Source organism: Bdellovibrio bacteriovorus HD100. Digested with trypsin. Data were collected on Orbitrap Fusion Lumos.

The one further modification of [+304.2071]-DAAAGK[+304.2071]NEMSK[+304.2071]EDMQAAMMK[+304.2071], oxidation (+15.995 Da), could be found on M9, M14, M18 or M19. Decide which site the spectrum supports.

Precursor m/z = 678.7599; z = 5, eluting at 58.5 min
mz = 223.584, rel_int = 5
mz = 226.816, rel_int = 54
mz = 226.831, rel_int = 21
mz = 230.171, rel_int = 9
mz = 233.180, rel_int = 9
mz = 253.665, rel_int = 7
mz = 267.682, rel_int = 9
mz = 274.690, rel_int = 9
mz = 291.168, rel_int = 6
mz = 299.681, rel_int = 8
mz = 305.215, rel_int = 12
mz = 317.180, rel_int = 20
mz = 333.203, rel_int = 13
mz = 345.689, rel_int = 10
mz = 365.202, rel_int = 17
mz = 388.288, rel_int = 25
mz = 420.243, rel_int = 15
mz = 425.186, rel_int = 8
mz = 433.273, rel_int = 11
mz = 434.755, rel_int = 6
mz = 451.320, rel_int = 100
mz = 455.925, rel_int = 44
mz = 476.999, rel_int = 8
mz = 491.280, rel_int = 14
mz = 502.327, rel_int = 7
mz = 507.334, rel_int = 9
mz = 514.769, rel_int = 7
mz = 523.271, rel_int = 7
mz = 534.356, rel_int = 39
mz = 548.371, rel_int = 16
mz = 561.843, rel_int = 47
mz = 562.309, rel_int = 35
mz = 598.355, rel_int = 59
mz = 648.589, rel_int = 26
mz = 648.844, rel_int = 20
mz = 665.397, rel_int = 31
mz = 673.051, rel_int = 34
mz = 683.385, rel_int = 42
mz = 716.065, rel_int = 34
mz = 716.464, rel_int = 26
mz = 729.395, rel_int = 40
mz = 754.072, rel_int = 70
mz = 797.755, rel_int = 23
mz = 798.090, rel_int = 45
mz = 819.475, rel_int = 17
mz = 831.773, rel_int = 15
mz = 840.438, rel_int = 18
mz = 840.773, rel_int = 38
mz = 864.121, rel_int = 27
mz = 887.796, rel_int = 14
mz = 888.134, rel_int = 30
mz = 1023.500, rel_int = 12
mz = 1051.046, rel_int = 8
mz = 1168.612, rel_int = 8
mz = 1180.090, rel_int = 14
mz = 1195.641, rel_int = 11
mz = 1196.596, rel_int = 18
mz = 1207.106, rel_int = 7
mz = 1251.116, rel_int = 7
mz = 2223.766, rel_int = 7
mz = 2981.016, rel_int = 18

There is a fit between y2 2+ at 299.681 and y2 at 598.355 and M19, and none between y2 2+ at 299.681 and y2 at 598.355 and M18. The evidence from y2 at 598.355, y3 at 729.395 and b16 3+ at 864.121 fits M19 and not M14. The observation of y2 at 598.355, y3 at 729.395 and b13 3+ at 754.072 is consistent with M19 and inconsistent with M9. The site is M19, that is, [+304.2071]-DAAAGK[+304.2071]NEMSK[+304.2071]EDMQAAMM[+15.9949]K[+304.2071].

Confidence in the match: very high, 99%
Ions assigned:
y1: 451.32
y2: 598.36
y2 2+: 299.68
y3: 729.40
y3 2+: 365.20
b1: 420.24
b2: 491.28
b3: 562.31
b6 2+: 561.84
b8 2+: 683.39
b13 3+: 754.07
b14 3+: 797.76
b15 3+: 840.44
b16 3+: 864.12
b17 3+: 887.80
y2-CH4SO: 534.36
y2-CH4SO 2+: 267.68
y2-NH3 2+: 291.17
y3-CH4SO: 665.40
y3-CH4SO 2+: 333.20
cleaved tag: 305.22
b14 3+ isotope: 798.09
b15 3+ isotope: 840.77
b17 3+ isotope: 888.13